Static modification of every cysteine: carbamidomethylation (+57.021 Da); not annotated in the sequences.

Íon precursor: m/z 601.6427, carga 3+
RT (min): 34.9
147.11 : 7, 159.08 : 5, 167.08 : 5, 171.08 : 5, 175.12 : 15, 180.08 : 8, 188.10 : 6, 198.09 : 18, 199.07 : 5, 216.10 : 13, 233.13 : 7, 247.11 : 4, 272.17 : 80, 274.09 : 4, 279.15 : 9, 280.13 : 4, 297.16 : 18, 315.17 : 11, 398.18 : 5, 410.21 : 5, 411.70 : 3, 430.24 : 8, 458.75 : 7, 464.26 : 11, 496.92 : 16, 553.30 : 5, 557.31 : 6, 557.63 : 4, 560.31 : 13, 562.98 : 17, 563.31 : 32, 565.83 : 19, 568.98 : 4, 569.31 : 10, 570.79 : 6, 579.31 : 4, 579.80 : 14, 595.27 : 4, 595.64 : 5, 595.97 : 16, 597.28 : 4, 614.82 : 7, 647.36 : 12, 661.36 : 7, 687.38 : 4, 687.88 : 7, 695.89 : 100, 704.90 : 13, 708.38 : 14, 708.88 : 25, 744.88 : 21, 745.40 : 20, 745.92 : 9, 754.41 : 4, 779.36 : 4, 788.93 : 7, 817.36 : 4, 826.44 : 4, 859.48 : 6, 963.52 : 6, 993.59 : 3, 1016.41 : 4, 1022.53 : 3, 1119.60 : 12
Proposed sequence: QSVPYHQAALLRS[Phospho]PR, near certain
Modifications: phosphorylation on S13; Molecular formula: C76H124N25O24P; Calculated mass: 1801.8989 Da; Error: +4.1 ppm; Intensity explained: 54%; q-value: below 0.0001; Protein match: Junctophilin-4 (Jph4, Q80WT0); Residues: 145-159; Taxon: Mus musculus
Peak assignments:
* 695.89 = y12-H3PO4^2
* 272.17 = y2
* 744.88 = y12^2
* 565.83 = y10-H3PO4^2
* 198.09 = b2-H2O
* 297.16 = b3-H2O
* 496.92 = y12^3
* 595.97 = parent-NH3^3
* 175.12 = y1
* 216.10 = b2
* 647.36 = y11-H3PO4^2
* 315.17 = b3
* 788.93 = y14-H3PO4^2
* 614.82 = y10^2
* 188.10 = a2
* 963.52 = y8
* 595.64 = parent-H2O^3
* 398.18 = PYH internal
* 199.07 = b2-NH3
* 568.98 = parent-H3PO4^3
* 597.28 = PYHQA internal
* 595.27 = y4
* 993.59 = y9-H3PO4
* 411.70 = b7-H2O^2

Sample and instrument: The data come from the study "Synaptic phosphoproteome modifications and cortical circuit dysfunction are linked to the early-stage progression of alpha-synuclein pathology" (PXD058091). The origin of the sample is Mus musculus. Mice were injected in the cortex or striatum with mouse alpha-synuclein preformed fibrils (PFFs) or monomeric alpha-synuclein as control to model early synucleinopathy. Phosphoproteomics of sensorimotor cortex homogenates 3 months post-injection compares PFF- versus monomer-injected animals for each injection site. Sample conditions: strain: C57; material: sensorimotor cortex homogenate; treatment: monomeric alpha-synuclein (control); time: 3 months post-injection; extract: phosphopeptide enrichment (PolyMAC). Enzymatic digestion was performed using trypsin. The peptide ions were fragmented by HCD; the mass spectrometer was Orbitrap Fusion Lumos.